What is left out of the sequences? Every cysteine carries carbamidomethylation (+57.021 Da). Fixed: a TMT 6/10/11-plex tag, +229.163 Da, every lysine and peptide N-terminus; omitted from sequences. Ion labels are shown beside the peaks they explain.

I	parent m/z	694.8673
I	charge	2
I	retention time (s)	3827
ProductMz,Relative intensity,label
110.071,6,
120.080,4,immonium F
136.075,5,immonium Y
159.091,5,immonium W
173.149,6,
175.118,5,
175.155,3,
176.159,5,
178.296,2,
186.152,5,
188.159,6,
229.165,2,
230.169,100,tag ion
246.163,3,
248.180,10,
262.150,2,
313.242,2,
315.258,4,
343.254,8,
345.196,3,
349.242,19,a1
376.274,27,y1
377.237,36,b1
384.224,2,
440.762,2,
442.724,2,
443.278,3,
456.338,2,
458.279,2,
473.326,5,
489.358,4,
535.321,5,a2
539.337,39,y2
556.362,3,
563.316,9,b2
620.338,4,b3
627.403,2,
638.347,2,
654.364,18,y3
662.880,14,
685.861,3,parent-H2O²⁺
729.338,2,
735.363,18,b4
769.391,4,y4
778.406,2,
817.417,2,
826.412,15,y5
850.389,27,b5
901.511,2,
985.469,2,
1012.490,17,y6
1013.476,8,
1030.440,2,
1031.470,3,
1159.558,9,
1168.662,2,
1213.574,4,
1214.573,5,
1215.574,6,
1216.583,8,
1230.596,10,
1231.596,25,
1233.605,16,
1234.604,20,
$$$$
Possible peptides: {"FWGDDYK": 0.99}
Modified residues: only the fixed ones; Explained intensity: 59%; Bonds covered: 6 of 6; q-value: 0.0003; Measured neutral mass: 1387.720 Da

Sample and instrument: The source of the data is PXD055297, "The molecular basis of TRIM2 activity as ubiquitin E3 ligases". Species listed for the study: Homo sapiens and Mus musculus. Experimental condition: method: TMT isobaric labelling, high pH reversed-phase fractionation, nanoLC-MS/MS DDA; fraction: fraction 3. The proteins were cleaved with trypsin. Note that fragmentation was by HCD.